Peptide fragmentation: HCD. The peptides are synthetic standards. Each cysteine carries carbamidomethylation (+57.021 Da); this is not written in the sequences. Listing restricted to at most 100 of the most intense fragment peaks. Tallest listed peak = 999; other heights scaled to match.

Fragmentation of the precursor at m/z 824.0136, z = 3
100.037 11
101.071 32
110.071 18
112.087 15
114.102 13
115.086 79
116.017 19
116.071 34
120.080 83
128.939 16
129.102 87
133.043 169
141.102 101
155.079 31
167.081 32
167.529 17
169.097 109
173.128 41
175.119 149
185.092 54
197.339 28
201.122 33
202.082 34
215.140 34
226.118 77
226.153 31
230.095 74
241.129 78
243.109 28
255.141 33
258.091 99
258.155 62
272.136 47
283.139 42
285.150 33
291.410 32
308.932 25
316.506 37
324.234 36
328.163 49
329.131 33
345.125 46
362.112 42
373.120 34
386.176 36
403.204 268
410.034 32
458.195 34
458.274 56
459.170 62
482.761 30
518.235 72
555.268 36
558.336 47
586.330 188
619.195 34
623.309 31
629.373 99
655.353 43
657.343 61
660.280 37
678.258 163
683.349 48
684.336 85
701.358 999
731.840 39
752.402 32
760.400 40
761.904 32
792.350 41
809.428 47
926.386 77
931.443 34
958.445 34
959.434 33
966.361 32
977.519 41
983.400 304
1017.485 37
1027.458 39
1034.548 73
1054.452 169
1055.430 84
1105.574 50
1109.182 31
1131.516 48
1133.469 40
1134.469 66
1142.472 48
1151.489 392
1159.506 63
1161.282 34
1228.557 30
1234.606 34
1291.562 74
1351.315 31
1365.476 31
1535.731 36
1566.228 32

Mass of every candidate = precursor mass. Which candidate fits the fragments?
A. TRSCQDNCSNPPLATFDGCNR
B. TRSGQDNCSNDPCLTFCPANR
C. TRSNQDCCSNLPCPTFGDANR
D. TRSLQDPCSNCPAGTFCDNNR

D.

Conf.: high
Peak assignments: 175.119 y1, 403.204 y3, 518.235 y4, 678.258 y5, 926.386 y7, 983.400 y8, 1054.452 y9, 1151.489 y10, 258.155 b2, 458.274 b4, 586.330 b5, 701.358 b6, 958.445 b8, 1159.506 b10, 660.280 b11++, 272.136 y2-NH3, 386.176 y3-NH3, 966.361 y8-NH3, 1133.469 y10-H2O, 1134.469 y10-NH3, 241.129 b2-NH3, 328.163 b3-NH3, 683.349 b6-H2O, 684.336 b6-NH3, 1027.458 b9-H2O, 1142.472 b10-NH3, 558.336 a5, 1131.516 a10, 141.102 PA-CO internal, 169.097 PA internal, 173.128 SL-CO internal, 201.122 SL internal, 202.082 SN internal, 226.118 PAG internal, 230.095 PC-CO internal, 258.091 PC internal, 345.125 PCS internal, 362.112 CSN internal, 373.120 DPC internal, 619.195 PCSNC internal, 101.071 immonium Q, 112.087 immonium R-NH3, 120.080 immonium F, 133.043 immonium C(cam)